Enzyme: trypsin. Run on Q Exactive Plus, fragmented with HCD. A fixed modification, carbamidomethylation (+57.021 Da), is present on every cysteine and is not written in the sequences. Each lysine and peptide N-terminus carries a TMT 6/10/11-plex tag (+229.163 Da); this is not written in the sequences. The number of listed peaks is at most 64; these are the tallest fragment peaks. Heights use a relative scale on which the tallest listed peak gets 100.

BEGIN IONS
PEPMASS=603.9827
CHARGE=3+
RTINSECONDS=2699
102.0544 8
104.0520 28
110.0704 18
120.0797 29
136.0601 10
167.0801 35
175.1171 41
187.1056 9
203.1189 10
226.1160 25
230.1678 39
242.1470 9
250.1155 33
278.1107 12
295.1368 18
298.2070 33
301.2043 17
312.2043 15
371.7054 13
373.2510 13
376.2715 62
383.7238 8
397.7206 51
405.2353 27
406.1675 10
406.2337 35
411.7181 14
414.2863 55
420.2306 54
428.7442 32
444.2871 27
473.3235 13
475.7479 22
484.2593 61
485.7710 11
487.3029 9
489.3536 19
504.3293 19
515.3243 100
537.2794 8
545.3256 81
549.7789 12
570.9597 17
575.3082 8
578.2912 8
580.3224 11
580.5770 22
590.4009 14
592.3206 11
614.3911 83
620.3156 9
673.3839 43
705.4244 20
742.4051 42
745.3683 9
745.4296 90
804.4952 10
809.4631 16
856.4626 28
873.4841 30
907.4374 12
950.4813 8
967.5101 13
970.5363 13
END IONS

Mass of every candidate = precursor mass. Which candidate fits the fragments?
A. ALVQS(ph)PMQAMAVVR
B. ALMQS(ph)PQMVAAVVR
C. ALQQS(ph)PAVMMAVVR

The answer is B, ALMQS(ph)PQMVAAVVR.

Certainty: high, 99%
Peak labels: 104.0520 = M immonium, 175.1171 = y1, 226.1160 = int(PQ), 230.1678 = intact tag, 242.1470 = int(VAA), 301.2043 = b1, 373.2510 = y3, 414.2863 = b2, 444.2871 = y4, 485.7710 = y9++, 515.3243 = y5, 545.3256 = b3, 614.3911 = y6, 673.3839 = b4, 742.4051 = b5-H3PO4, 745.4296 = y7, 856.4626 = y8-NH3, 873.4841 = y8, 967.5101 = b7-H3PO4, 970.5363 = y9